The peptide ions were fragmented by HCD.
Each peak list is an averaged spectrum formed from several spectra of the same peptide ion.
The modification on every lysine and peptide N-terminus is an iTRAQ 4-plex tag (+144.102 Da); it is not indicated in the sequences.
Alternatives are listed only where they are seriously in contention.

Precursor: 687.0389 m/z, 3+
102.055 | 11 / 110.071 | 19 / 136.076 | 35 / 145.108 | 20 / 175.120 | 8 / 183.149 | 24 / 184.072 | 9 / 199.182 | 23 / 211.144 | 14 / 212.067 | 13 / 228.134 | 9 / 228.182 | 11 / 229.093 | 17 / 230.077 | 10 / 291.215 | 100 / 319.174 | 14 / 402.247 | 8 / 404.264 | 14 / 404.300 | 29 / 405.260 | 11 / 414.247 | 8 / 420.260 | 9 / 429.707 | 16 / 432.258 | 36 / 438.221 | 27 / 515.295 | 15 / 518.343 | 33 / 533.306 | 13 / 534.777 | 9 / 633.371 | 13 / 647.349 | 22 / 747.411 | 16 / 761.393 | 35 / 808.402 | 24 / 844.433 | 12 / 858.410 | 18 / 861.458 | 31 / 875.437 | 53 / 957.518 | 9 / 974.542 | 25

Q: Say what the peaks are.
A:
  291.215 y1+
  404.300 y2+
  518.343 y3+
  633.371 y4+
  747.411 y5+
  861.458 y6+
  974.542 y7+
  319.174 b2+
  432.258 b3+
  533.306 b4+
  647.349 b5+
  761.393 b6+
  875.437 b7+
  844.433 y6-NH3+
  957.518 y7-NH3+
  414.247 b3-H2O+
  515.295 b4-H2O+
  858.410 b7-NH3+
  404.264 a3+
  183.149 int(PL-CO)
  211.144 int(PL)
  228.134 int(LN)
  229.093 int(NN)
  230.077 int(ND)
  145.108 cleaved tag

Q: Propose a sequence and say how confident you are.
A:
#1 SSITNNNPLLNNDNIK (0.99)

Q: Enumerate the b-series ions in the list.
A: b2, b3, b4, b5, b6 and b7.